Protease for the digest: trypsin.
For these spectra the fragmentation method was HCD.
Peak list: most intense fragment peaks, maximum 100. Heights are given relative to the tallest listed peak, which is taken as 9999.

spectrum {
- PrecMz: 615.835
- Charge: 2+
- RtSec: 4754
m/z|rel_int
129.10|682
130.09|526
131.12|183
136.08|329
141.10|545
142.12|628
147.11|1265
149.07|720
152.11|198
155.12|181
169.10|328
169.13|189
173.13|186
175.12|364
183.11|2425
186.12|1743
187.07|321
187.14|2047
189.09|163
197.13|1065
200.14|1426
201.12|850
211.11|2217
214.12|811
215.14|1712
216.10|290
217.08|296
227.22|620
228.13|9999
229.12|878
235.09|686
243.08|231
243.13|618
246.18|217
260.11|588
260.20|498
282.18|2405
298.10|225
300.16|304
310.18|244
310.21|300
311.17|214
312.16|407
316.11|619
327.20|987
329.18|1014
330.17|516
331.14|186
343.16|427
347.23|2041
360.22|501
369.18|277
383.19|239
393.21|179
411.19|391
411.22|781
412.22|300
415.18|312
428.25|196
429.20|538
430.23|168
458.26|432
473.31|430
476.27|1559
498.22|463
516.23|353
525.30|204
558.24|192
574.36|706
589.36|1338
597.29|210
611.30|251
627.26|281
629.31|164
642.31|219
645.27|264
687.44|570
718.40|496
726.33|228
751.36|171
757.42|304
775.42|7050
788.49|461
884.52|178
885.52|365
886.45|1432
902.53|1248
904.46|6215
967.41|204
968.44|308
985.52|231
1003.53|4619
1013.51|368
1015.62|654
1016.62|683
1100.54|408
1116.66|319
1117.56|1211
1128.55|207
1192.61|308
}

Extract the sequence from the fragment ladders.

The neutral mass of the precursor (m/z 615.835, 2+) is 1229.655 Da.

y series read C-terminus first; origin at water plus a proton (19.018):
y1 147.11: +128.09 = K
y2 260.20: +113.09 = L/I
y3 347.23: +87.03 = S
y4 476.27: +129.04 = E
y5 589.36: +113.09 = L/I
y6 718.40: +129.04 = E
y7 775.42: +57.02 = G
y8 904.46: +129.04 = E
y9 1003.53: +99.07 = V
Delta (MH+ - last y): 227.13 = tentatively A + R, or L/I + N, or Q + V, order unknown

Starting from a proton (1.007), the b series reads from the N-terminus:
b2 228.13: +227.12 = tentatively A + R, or L/I + N, or Q + V, order unknown
b3 327.20: +99.07 = V
b 642.31: +315.11 = tentatively E + W, order unknown

Combined: [227.12 Da]VEGELESLK. These steps give only the mass of each gap. Mass does not tell L from I, so L stands for either.

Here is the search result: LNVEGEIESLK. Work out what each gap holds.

LN accounts for the 227.12 gap (calc. 227.127).
Whole peptide: calculated 1229.650 Da, measured 1229.655.

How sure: almost certain, 99%
Interpreted peaks:
y1-H2O 129.10
y1-NH3 130.09
y1 147.11
internal SL-CO 173.13
internal SL-H2O 183.11
internal NV-CO 186.12
internal EG 187.07
internal ES-CO 189.09
a2 200.14
internal SL 201.12
b2-NH3 211.11
internal NV 214.12
internal EI-CO 215.14
internal ES 217.08
b2 228.13
internal VE 229.12
internal EI 243.13
y2 260.20
internal EGE-H2O 298.10
internal GEI 300.16
b3-NH3 310.18
internal IES-H2O 312.16
internal EGE 316.11
b3 327.20
internal IES 330.17
internal NVE 343.16
y3 347.23
internal VEGE 415.18
internal EGEI 429.20
y4-H2O 458.26
y4 476.27
y5 589.36
b6 642.31
y6 718.40
y7-H2O 757.42
y7 775.42
y8-H2O 886.45
y8 904.46
y9-H2O 985.52
y9 1003.53
y10-NH3 1100.54